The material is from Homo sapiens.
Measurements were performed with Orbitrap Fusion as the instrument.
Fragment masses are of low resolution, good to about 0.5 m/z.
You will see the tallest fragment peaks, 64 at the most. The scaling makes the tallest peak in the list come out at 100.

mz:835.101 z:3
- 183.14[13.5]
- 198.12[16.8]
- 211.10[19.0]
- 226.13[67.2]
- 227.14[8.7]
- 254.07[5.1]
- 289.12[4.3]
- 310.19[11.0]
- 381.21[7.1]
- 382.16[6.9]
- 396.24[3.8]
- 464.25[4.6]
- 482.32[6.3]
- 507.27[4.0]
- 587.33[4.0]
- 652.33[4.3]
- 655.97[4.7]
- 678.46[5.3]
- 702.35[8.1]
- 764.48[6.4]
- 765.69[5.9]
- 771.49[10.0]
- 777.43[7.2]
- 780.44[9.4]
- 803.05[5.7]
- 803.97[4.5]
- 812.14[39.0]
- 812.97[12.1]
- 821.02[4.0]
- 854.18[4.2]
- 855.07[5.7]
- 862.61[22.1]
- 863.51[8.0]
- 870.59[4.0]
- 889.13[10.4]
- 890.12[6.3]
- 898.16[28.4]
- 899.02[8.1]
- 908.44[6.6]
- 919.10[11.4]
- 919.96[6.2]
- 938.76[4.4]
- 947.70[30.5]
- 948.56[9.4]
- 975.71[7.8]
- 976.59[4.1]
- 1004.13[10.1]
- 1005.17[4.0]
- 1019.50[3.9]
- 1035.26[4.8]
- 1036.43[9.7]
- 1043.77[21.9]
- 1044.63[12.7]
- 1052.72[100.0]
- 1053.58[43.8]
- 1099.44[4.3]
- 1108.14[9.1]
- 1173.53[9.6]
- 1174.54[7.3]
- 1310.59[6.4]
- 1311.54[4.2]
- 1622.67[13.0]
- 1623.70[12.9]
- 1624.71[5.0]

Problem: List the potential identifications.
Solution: SSPQPLVATPSQHHQQQQQQIK(+8) (confident, 99%)

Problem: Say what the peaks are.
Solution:
396.24  y3
652.33  y5
908.44  y7
1036.43  y8
1173.53  y9
587.33  y9^2+
1310.59  y10
655.97  y10^2+
1622.67  y13
812.14  y13^2+
898.16  y15^2+
947.70  y16^2+
1004.13  y17^2+
1052.72  y18^2+
702.35  y18^3+
507.27  y4-17
1019.50  y8-17
889.13  y15-18^2+
1043.77  y18-18^2+
254.07  b3-18
780.44  y6 or b8
862.61  y14^2+ or b16^2+
1174.54  y9 13C
1311.54  y10 13C
1623.70  y13 13C

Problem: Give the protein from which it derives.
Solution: CXXC-type zinc finger protein 1 (CXXC1, Q9P0U4), residues 142 to 163.

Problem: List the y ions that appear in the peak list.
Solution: y3, y5, y7, y8, y9, y10, y13, y15, y16, y17 and y18.

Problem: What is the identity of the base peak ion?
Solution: The ion at m/z 1052.72 is y18^2+, corresponding to the last 18 residues (PLVATPSQHHQQQQQQIK), charge 2+.

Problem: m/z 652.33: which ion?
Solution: That peak, m/z 652.33, is y5: the last 5 residues (QQQIK), charge 1+.